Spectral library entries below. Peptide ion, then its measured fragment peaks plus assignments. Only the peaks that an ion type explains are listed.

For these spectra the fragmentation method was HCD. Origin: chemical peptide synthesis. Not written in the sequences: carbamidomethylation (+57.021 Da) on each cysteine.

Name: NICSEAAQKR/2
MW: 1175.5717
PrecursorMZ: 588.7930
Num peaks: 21
133.043 5 immonium C(cam)
175.119 9 y1
200.139 61 a2
228.134 31 b2
303.212 4 y2
388.163 17 b3
431.274 6 y3
466.224 3 y8-H2O^2
475.230 77 y8^2
502.311 10 y4
531.773 24 y9^2
573.347 18 y5
579.789 28 p-H2O^2
580.281 79 p-NH3^2
586.233 3 b5-H2O
604.238 4 b5
675.282 4 b6
789.420 39 y7
932.431 3 y8-NH3
949.451 100 y8
1002.468 4 b9
ID confidence: very strong, 99%